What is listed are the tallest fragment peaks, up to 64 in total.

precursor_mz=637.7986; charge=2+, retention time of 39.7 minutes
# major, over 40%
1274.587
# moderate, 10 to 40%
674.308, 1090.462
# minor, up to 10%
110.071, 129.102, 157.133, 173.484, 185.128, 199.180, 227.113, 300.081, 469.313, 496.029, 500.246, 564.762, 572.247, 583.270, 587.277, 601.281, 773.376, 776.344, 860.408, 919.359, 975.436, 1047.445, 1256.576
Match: ALDDSVSSSSVHA
P(correct): 0.99
Precursor error: +3.2 ppm; Explained intensity: 85%; Backbone bonds with an ion: 8 of 12; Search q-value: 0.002; Order taken from the database: A1-L2, S9-V11, H12-A13
Matched peaks:
mz,ion
1274.587,prec
674.308,y7
1090.462,y11
157.133,a2
227.113,y2
601.281,b6
975.436,y10
185.128,b2
773.376,y8
110.071,Imm-H
860.408,y9
587.277,y6
500.246,y5
583.270,b6-H2O

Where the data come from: Sample origin: Homo sapiens. Recorded for this sample: run type: fraction series; strain: SK-N-MC expressing HLA-A*02:01; material: cells; health: Ewing sarcoma; treatment: untreated; extract: HLA class I peptides (bb7.2 immunoprecipitation); fraction: 2. Take into account that no protease digestion was applied to these peptides. Instrument of acquisition: Orbitrap Fusion.